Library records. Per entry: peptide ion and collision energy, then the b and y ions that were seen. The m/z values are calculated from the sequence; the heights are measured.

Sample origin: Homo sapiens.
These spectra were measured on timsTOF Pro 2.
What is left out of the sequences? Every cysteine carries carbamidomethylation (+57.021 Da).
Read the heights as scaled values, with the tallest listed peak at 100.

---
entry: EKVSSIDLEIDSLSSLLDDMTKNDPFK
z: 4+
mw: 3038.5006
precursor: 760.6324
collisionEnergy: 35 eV
peaks:
- mz: 620.304
  intensity: 55
  label: "y5"
- mz: 759.388
  intensity: 16
  label: "b7"
- mz: 762.374
  intensity: 70
  label: "y13 2+"
- mz: 805.890
  intensity: 58
  label: "y14 2+"
- mz: 872.472
  intensity: 16
  label: "b8"
- mz: 963.462
  intensity: 100
  label: "y17 2+"
- mz: 1001.515
  intensity: 16
  label: "b9"

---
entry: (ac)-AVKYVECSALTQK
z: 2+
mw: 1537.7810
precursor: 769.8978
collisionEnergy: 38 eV
peaks:
- mz: 275.171
  intensity: 75
  label: "y2"
- mz: 376.219
  intensity: 69
  label: "y3"
- mz: 489.303
  intensity: 100
  label: "y4"
- mz: 560.340
  intensity: 42
  label: "y5"
- mz: 936.445
  intensity: 40
  label: "y8"
- mz: 979.455
  intensity: 63
  label: "b8"
- mz: 1035.514
  intensity: 58
  label: "y9"
- mz: 1050.492
  intensity: 16
  label: "b9"
- mz: 1198.577
  intensity: 31
  label: "y10"

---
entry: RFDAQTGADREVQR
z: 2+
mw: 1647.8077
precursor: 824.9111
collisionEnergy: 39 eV
peaks:
- mz: 402.246
  intensity: 100
  label: "y3"
- mz: 419.204
  intensity: 57
  label: "b3"
- mz: 687.390
  intensity: 47
  label: "y5"
- mz: 847.406
  intensity: 75
  label: "b8"
- mz: 962.433
  intensity: 65
  label: "b9"
- mz: 1230.619
  intensity: 47
  label: "y11"
- mz: 1247.576
  intensity: 45
  label: "b11"
- mz: 1474.703
  intensity: 22
  label: "b13"